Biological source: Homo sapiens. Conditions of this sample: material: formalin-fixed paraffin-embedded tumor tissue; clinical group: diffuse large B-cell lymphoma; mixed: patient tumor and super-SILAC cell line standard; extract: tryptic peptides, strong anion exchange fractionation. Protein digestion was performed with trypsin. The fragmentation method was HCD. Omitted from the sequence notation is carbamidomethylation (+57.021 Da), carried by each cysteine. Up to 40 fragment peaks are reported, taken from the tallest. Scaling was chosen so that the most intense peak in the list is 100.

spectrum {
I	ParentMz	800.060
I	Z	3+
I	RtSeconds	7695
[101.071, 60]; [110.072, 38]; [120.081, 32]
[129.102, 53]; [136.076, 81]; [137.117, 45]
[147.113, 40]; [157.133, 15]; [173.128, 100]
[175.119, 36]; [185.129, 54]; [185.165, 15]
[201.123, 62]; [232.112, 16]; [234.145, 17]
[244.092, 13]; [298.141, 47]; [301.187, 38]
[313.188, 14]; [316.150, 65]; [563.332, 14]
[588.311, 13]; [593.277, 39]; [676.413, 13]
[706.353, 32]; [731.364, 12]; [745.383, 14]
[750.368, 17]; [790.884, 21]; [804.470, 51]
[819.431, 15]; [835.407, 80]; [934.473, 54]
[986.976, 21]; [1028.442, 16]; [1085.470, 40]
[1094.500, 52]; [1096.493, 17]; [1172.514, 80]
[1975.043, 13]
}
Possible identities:
#1 LAQIHIQQQDQCVEITEESK via the M+1 peak: 55%
#2 LAQIHIQQQDQ[Deamidated]CVEITEESK: 25%
Measured neutral mass: 2397.158 Da (M+1 peak)
Peaks accounted for, taking the likeliest candidate: 101.07 (Q immonium); 110.07 (H immonium); 129.10 (y1-H2O); 147.11 (y1); 157.13 (a2); 185.13 (b2); 234.15 (y2); 313.19 (b3); 563.33 (b5); 588.31 (b10^2); 593.28 (y5); 676.41 (b6); 706.35 (y6); 804.47 (b7); 835.41 (y7); 934.47 (y8); 1094.50 (y9)